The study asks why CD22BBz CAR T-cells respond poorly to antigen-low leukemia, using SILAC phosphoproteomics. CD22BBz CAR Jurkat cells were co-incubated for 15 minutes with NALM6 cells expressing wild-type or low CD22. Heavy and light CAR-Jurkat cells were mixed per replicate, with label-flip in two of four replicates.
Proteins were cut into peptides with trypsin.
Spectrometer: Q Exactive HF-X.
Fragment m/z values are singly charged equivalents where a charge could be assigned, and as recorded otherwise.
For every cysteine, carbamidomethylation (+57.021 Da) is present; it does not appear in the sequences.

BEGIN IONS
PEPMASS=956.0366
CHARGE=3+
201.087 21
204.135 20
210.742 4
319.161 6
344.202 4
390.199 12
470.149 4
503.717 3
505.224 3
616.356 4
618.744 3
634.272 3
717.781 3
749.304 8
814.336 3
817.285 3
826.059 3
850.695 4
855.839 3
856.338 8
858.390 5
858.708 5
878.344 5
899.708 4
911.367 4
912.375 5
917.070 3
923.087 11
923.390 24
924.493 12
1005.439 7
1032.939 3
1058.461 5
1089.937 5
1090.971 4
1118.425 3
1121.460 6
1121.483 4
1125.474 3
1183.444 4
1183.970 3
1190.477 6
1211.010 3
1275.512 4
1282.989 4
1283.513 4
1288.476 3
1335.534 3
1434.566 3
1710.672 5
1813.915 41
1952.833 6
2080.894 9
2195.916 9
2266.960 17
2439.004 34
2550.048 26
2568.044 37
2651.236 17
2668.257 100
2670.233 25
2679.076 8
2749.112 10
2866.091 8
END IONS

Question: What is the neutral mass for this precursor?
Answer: The expression (m/z − 1.00728) × 3 evaluates to 2865.088 Da.

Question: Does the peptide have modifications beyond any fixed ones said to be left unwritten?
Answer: Yes, namely phosphorylation on S14.

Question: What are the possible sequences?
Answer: AEEGDADEKLFEES(ph)DDKEDEDADGK
Reliability: firm, 99%

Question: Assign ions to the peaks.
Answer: b2 = 201.087; y2 = 204.135; y3 = 319.161; y4 = 390.199; y9²⁺ = 503.717; y5 = 505.224; y11²⁺ = 618.744; y6 = 634.272; y13-H3PO4²⁺ = 717.781; y7 = 749.304; b8 = 817.285; y15-H3PO4²⁺ = 855.839; y8 = 878.344; y16-H3PO4²⁺ = 912.375; parent-H3PO4³⁺ = 923.390; b10 = 1058.461; y18²⁺ = 1089.937; y10 = 1121.460; b23-H3PO4²⁺ = 1282.989; y13-H3PO4 = 1434.566; y15-H3PO4 = 1710.672; y18-H3PO4 = 2080.894; y19-H3PO4 = 2195.916; y20-H3PO4 = 2266.960; y22-H3PO4 = 2439.004; y23-H3PO4 = 2568.044; parent = 2866.091

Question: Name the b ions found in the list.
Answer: b2, b8 and b10.

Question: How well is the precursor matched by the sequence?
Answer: Since the calculated m/z is 956.0364, the error works out to +0.2 ppm.

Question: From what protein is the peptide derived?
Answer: 17S U2 SnRNP complex component HTATSF1 (HTATSF1, O43719), residues 663 to 687.